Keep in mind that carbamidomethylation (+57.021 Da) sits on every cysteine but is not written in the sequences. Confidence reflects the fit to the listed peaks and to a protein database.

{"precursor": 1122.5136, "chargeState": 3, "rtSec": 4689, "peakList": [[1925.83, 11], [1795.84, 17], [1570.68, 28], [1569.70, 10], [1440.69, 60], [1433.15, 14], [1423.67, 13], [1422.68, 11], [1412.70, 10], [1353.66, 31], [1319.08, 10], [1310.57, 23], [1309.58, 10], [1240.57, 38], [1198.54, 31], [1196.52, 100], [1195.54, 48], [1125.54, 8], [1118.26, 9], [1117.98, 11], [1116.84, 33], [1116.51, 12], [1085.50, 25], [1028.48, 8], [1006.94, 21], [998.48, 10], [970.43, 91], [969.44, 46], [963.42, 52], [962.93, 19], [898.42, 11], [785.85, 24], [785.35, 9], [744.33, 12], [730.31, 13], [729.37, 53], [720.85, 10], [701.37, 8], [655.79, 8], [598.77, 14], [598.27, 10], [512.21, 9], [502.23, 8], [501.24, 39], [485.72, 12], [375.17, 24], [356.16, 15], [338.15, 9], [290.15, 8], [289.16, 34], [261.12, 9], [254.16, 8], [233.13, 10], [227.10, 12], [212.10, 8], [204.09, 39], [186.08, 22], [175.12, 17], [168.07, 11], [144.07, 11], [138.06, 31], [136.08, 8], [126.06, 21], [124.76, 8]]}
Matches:
#1 RPPYSQPGNQDISPGGGSPYNPEPEN[+0.9840]QPDNR: weak, 45%
#2 RPPYSQPGNQDISPGGGSPYNPEPENQ[+0.9840]PDNR: weak, 40%
The site of the modification is ambiguous.
Assigned peaks (top candidate): imm Y = 136.08, y(1) = 175.12, NP internal = 212.10, PE internal = 227.10, PY-CO internal = 233.13, b(2) = 254.16, PY internal = 261.12, y(2) = 289.16, PGGGS internal = 356.16, PYN internal = 375.17, y(8)²⁺ = 485.72, y(4) = 501.24, PGNQD internal = 512.21, y(10)²⁺ = 598.77, y(11)²⁺ = 655.79, a(6) = 701.37, b(13)²⁺ = 720.85, b(6) = 729.37, y(6) = 744.33, y(13)²⁺ = 785.85, b(18)²⁺ = 898.42, y(18)²⁺ = 963.42, y(8) = 970.43, y(19)²⁺ = 1006.94, b(20)²⁺ = 1028.48, b(21)²⁺ = 1085.50, prec-H2O³⁺ = 1116.51, prec-NH3³⁺ = 1116.84, b(10) = 1125.54, y(10) = 1196.52, b(23)²⁺ = 1198.54, b(11) = 1240.57, y(11) = 1310.57, y(25)²⁺ = 1319.08, b(12) = 1353.66, a(13) = 1412.70, b(13)-H2O = 1422.68, b(13)-NH3 = 1423.67, b(27)²⁺ = 1433.15, b(13) = 1440.69, y(13) = 1570.68, b(18) = 1795.84, y(18) = 1925.83

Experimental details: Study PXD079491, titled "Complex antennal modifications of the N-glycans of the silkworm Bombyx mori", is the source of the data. Sample source (organism): Bombyx mori. The sample: extract: HILIC glycopeptide enrichment, trypsin in-solution digest. Peptides were produced with trypsin as the protease. Acquisition details: instrument Q Exactive HF, fragmentation HCD.